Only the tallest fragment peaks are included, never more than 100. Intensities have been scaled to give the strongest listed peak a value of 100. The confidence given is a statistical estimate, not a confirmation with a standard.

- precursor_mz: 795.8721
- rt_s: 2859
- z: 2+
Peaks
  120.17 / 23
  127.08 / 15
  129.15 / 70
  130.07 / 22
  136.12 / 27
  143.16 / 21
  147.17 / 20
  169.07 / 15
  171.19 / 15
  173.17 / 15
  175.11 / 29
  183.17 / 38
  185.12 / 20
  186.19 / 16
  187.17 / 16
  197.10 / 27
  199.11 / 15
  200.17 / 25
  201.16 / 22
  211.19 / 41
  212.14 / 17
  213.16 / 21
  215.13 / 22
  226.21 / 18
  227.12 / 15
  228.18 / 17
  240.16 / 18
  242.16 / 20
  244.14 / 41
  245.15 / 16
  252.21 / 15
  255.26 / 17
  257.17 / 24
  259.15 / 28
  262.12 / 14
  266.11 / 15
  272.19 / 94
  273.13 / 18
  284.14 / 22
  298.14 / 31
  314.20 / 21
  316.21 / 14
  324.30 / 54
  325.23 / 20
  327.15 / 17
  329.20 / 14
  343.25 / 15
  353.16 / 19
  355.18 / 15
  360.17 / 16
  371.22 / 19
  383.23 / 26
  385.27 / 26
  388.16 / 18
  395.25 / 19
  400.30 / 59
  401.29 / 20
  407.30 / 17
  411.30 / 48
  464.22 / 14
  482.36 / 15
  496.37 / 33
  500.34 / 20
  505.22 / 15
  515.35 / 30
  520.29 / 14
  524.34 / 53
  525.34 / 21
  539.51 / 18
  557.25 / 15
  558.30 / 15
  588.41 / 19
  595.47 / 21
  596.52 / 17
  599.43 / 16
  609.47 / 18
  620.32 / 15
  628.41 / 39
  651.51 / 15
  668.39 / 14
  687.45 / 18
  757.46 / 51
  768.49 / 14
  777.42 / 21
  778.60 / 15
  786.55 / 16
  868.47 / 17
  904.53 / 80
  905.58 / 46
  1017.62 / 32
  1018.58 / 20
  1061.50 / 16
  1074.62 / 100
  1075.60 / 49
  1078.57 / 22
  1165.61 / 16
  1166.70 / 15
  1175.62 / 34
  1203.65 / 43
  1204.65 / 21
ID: SGNEEGLFEIDQPR
Est. probability: 99%
Modified residues: none | Calculated mass: 1589.7322 Da | Error: -1.6 ppm | Share of listed intensity explained: 36% | Cleavages seen: 11 of 13 | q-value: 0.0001 | Protein match: EGF-like domain-containing protein (A0A913XTW7)
Fragment ions: 1074.62: y9 | 272.19: y2 | 904.53: y7 | 400.30: y3 | 757.46: y6 | 1075.60: y9 13C | 905.58: y7 13C | 1203.65: y10 | 628.41: y5 | 1017.62: y8 | 515.35: y4 | 175.11: y1 | 259.15: b3 | 383.23: y3-NH3 | 120.17: imm(F) | 1204.65: y10 13C | 242.16: b3-NH3 | 401.29: y3 13C | 1018.58: y8 13C | 371.22: b4-NH3 | 388.16: b4 | 687.45: b7 | 360.17: a4 | 127.08: b2-H2O | 557.25: b6-NH3

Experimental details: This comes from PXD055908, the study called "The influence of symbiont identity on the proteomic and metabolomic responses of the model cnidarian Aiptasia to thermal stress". The material is from Exaiptasia diaphana. Recorded for this sample: material: host tissue fraction (symbionts removed). Protease used: trypsin. Recorded with HCD fragmentation (instrument: Orbitrap Fusion Lumos). Fragments were measured at unit resolution, so match them within 0.5 m/z.